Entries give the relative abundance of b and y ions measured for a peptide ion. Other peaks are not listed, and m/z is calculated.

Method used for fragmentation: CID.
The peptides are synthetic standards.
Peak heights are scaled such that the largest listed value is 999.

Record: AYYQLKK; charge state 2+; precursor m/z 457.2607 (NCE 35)
mz 147.113; int 80; ann y1,
mz 235.108; int 160; ann b2,
mz 275.208; int 40; ann y2,
mz 340.211; int 170; ann y5²⁺,
mz 388.292; int 80; ann y3,
mz 398.171; int 40; ann b3,
mz 421.742; int 330; ann y6²⁺,
mz 516.350; int 150; ann y4,
mz 526.230; int 50; ann b4,
mz 639.314; int 140; ann b5,
mz 679.414; int 999; ann y5,
mz 767.409; int 30; ann b6,
mz 842.477; int 40; ann y6

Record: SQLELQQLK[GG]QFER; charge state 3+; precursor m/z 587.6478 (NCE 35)
mz 175.119; int 10; ann y1,
mz 216.098; int 170; ann b2,
mz 304.162; int 20; ann y2,
mz 329.182; int 50; ann b3,
mz 411.217; int 90; ann y5²⁺,
mz 451.230; int 50; ann y3,
mz 458.225; int 40; ann b4,
mz 467.759; int 60; ann y6²⁺,
mz 531.788; int 40; ann y7²⁺,
mz 571.309; int 50; ann b5,
mz 579.289; int 90; ann y4,
mz 595.817; int 30; ann y8²⁺,
mz 652.359; int 220; ann y9²⁺,
mz 655.857; int 20; ann b10²⁺,
mz 699.367; int 20; ann b6,
mz 716.881; int 410; ann y10²⁺,
mz 773.423; int 999; ann y11²⁺,
mz 793.912; int 10; ann b12²⁺,
mz 821.426; int 40; ann y5,
mz 827.426; int 30; ann b7,
mz 934.510; int 20; ann y6,
mz 940.510; int 20; ann b8

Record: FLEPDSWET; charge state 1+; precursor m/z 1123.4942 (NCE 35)
mz 390.202; int 20; ann b3,
mz 487.255; int 10; ann b4,
mz 602.282; int 40; ann b5,
mz 689.314; int 90; ann b6,
mz 734.299; int 999; ann y6,
mz 863.342; int 180; ann y7,
mz 875.393; int 529; ann b7,
mz 976.426; int 70; ann y8,
mz 1004.436; int 639; ann b8

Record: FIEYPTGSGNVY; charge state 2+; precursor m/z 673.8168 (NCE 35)
mz 261.160; int 100; ann b2,
mz 281.150; int 40; ann y2,
mz 390.202; int 200; ann b3,
mz 395.193; int 20; ann y3,
mz 452.214; int 50; ann y4,
mz 539.246; int 30; ann y5,
mz 553.266; int 649; ann b4,
mz 596.267; int 120; ann y6,
mz 650.318; int 40; ann b5,
mz 697.315; int 30; ann y7,
mz 751.366; int 100; ann b6,
mz 794.368; int 999; ann y8,
mz 808.388; int 40; ann b7,
mz 895.420; int 110; ann b8,
mz 952.441; int 20; ann b9,
mz 957.431; int 150; ann y9,
mz 1066.484; int 80; ann b10,
mz 1086.474; int 20; ann y10,
mz 1165.552; int 390; ann b11

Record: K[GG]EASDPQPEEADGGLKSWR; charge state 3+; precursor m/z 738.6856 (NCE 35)
mz 288.666; int 20; ann y4²⁺,
mz 345.208; int 10; ann y5²⁺,
mz 361.198; int 10; ann y2,
mz 371.672; int 20; ann b6²⁺,
mz 372.188; int 130; ann b2,
mz 373.719; int 10; ann y6²⁺,
mz 402.230; int 240; ann y7²⁺,
mz 443.225; int 110; ann b3,
mz 448.230; int 100; ann y3,
mz 459.743; int 40; ann y8²⁺,
mz 484.228; int 10; ann b8²⁺,
mz 495.262; int 50; ann y9²⁺,
mz 530.257; int 60; ann b4,
mz 548.749; int 20; ann b9²⁺,
mz 559.783; int 50; ann y10²⁺,
mz 576.325; int 70; ann y4,
mz 613.270; int 20; ann b10²⁺,
mz 624.304; int 30; ann y11²⁺,
mz 645.284; int 450; ann b5,
mz 648.789; int 40; ann b11²⁺,
mz 672.831; int 370; ann y12²⁺,
mz 689.409; int 40; ann y5,
mz 706.302; int 110; ann b12²⁺,
mz 746.431; int 30; ann y6,
mz 763.324; int 20; ann b14²⁺,
mz 785.386; int 999; ann y14²⁺,
mz 803.452; int 130; ann y7,
mz 819.866; int 40; ann b15²⁺,
mz 842.900; int 40; ann y15²⁺,
mz 870.395; int 190; ann b7,
mz 886.416; int 310; ann y16²⁺,
mz 918.479; int 90; ann y8,
mz 921.935; int 430; ann y17²⁺,
mz 927.429; int 20; ann b17²⁺,
mz 986.456; int 90; ann y18²⁺,
mz 989.516; int 60; ann y9,
mz 1020.469; int 30; ann b18²⁺,
mz 1096.491; int 20; ann b9,
mz 1118.559; int 40; ann y10,
mz 1225.533; int 10; ann b10,
mz 1344.654; int 120; ann y12,
mz 1411.597; int 40; ann b12

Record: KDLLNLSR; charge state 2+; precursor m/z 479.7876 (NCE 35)
mz 175.119; int 42; ann y1,
mz 244.129; int 96; ann b2,
mz 245.143; int 21; ann y4²⁺,
mz 262.151; int 64; ann y2,
mz 357.213; int 85; ann b3,
mz 358.227; int 32; ann y6²⁺,
mz 375.235; int 96; ann y3,
mz 470.297; int 159; ann b4,
mz 489.278; int 351; ann y4,
mz 584.340; int 11; ann b5,
mz 602.362; int 361; ann y5,
mz 697.424; int 21; ann b6,
mz 715.446; int 553; ann y6,
mz 784.456; int 32; ann b7,
mz 830.473; int 999; ann y7

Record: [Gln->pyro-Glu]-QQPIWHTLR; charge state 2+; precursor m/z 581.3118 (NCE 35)
mz 175.119; int 30; ann y1,
mz 240.098; int 40; ann b2,
mz 288.203; int 50; ann y2,
mz 337.151; int 130; ann b3,
mz 356.698; int 50; ann y5²⁺,
mz 389.251; int 240; ann y3,
mz 413.240; int 10; ann y6²⁺,
mz 450.235; int 230; ann b4,
mz 461.767; int 999; ann y7²⁺,
mz 526.310; int 769; ann y4,
mz 636.314; int 190; ann b5,
mz 712.389; int 849; ann y5,
mz 773.373; int 140; ann b6,
mz 825.473; int 50; ann y6,
mz 874.421; int 40; ann b7,
mz 922.526; int 120; ann y7,
mz 987.505; int 50; ann b8

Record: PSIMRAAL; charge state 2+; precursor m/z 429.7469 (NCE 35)
mz 132.102; int 60; ann y1,
mz 185.092; int 350; ann b2,
mz 203.139; int 30; ann y2,
mz 274.176; int 30; ann y3,
mz 281.163; int 40; ann y5²⁺,
mz 293.163; int 110; ann b5²⁺,
mz 298.176; int 120; ann b3,
mz 328.681; int 110; ann b6²⁺,
mz 337.705; int 30; ann y6²⁺,
mz 364.200; int 849; ann b7²⁺,
mz 561.318; int 769; ann y5,
mz 585.318; int 70; ann b5,
mz 656.355; int 70; ann b6,
mz 674.402; int 999; ann y6,
mz 727.392; int 220; ann b7,
mz 761.434; int 789; ann y7

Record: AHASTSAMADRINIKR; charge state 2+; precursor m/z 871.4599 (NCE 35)
mz 280.140; int 50; ann b3,
mz 303.214; int 20; ann y2,
mz 367.172; int 30; ann b4,
mz 416.298; int 30; ann y3,
mz 468.220; int 40; ann b5,
mz 530.341; int 90; ann y4,
mz 555.252; int 50; ann b6,
mz 558.819; int 20; ann y9²⁺,
mz 594.338; int 40; ann y10²⁺,
mz 626.289; int 110; ann b7,
mz 637.854; int 20; ann y11²⁺,
mz 643.425; int 400; ann y5,
mz 663.815; int 30; ann b13²⁺,
mz 688.377; int 60; ann y12²⁺,
mz 720.357; int 110; ann b14²⁺,
mz 731.893; int 40; ann y13²⁺,
mz 757.330; int 190; ann b8,
mz 767.412; int 210; ann y14²⁺,
mz 784.404; int 180; ann b15²⁺,
mz 799.526; int 999; ann y6,
mz 828.367; int 140; ann b9,
mz 835.941; int 110; ann y15²⁺,
mz 914.553; int 10; ann y7,
mz 943.394; int 799; ann b10,
mz 985.590; int 40; ann y8,
mz 1099.495; int 140; ann b11,
mz 1116.631; int 30; ann y9,
mz 1187.668; int 20; ann y10,
mz 1212.579; int 20; ann b12,
mz 1326.622; int 50; ann b13,
mz 1439.706; int 70; ann b14,
mz 1533.817; int 20; ann y14,
mz 1567.801; int 879; ann b15

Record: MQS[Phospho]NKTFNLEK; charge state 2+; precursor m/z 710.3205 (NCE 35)
mz 260.106; int 350; ann b2,
mz 276.155; int 170; ann y2,
mz 325.679; int 20; ann y5²⁺,
mz 335.125; int 10; ann b5²⁺,
mz 376.203; int 30; ann y6²⁺,
mz 385.649; int 20; ann b6²⁺,
mz 389.239; int 230; ann y3,
mz 427.105; int 170; ann b3,
mz 440.250; int 20; ann y7²⁺,
mz 459.183; int 30; ann b7²⁺,
mz 497.272; int 130; ann y8²⁺,
mz 503.282; int 330; ann y4,
mz 516.204; int 30; ann b8²⁺,
mz 541.148; int 350; ann b4,
mz 572.746; int 50; ann b9²⁺,
mz 580.771; int 380; ann y9²⁺,
mz 637.268; int 160; ann b10²⁺,
mz 644.800; int 649; ann y10²⁺,
mz 650.351; int 480; ann y5,
mz 669.243; int 230; ann b5,
mz 751.398; int 999; ann y6,
mz 770.290; int 160; ann b6,
mz 879.493; int 330; ann y7,
mz 917.359; int 160; ann b7,
mz 993.536; int 989; ann y8,
mz 1031.402; int 160; ann b8,
mz 1144.486; int 230; ann b9,
mz 1160.535; int 320; ann y9,
mz 1273.528; int 210; ann b10

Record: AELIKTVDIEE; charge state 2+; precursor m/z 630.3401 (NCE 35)
mz 201.087; int 333; ann b2,
mz 277.103; int 866; ann y2,
mz 278.179; int 266; ann b5²⁺,
mz 314.171; int 699; ann b3,
mz 390.187; int 233; ann y3,
mz 417.216; int 67; ann y7²⁺,
mz 427.255; int 699; ann b4,
mz 435.750; int 33; ann b8²⁺,
mz 473.758; int 166; ann y8²⁺,
mz 492.292; int 100; ann b9²⁺,
mz 505.214; int 999; ann y4,
mz 530.300; int 932; ann y9²⁺,
mz 555.350; int 333; ann b5,
mz 556.814; int 500; ann b10²⁺,
mz 594.822; int 300; ann y10²⁺,
mz 604.282; int 633; ann y5,
mz 656.398; int 200; ann b6,
mz 705.330; int 366; ann y6,
mz 755.466; int 866; ann b7,
mz 833.425; int 766; ann y7,
mz 870.493; int 266; ann b8,
mz 946.509; int 300; ann y8,
mz 983.577; int 999; ann b9,
mz 1059.593; int 233; ann y9,
mz 1112.620; int 333; ann b10

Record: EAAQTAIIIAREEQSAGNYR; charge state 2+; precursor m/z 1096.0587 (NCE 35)
mz 338.182; int 30; ann y2,
mz 452.225; int 30; ann y3,
mz 501.230; int 10; ann b5,
mz 509.247; int 80; ann y4,
mz 569.833; int 30; ann b11²⁺,
mz 572.267; int 40; ann b6,
mz 580.284; int 100; ann y5,
mz 605.284; int 30; ann y10²⁺,
mz 640.803; int 30; ann y11²⁺,
mz 667.316; int 240; ann y6,
mz 685.352; int 70; ann b7,
mz 697.345; int 50; ann y12²⁺,
mz 753.887; int 50; ann y13²⁺,
mz 795.374; int 500; ann y7,
mz 798.436; int 40; ann b8,
mz 806.420; int 20; ann b15²⁺,
mz 810.429; int 70; ann y14²⁺,
mz 845.947; int 140; ann y15²⁺,
mz 870.450; int 10; ann b17²⁺,
mz 896.471; int 100; ann y16²⁺,
mz 911.520; int 20; ann b9,
mz 924.417; int 350; ann y8,
mz 927.471; int 20; ann b18²⁺,
mz 960.500; int 80; ann y17²⁺,
mz 982.557; int 30; ann b10,
mz 996.019; int 120; ann y18²⁺,
mz 1009.003; int 30; ann b19²⁺,
mz 1031.537; int 999; ann y19²⁺,
mz 1053.460; int 280; ann y9,
mz 1138.658; int 110; ann b11,
mz 1209.561; int 30; ann y10,
mz 1267.700; int 240; ann b12,
mz 1280.598; int 70; ann y11,
mz 1393.682; int 40; ann y12,
mz 1396.743; int 490; ann b13,
mz 1506.766; int 60; ann y13,
mz 1524.802; int 130; ann b14,
mz 1611.834; int 60; ann b15,
mz 1619.850; int 20; ann y14,
mz 1682.871; int 70; ann b16,
mz 1739.892; int 40; ann b17,
mz 1853.935; int 60; ann b18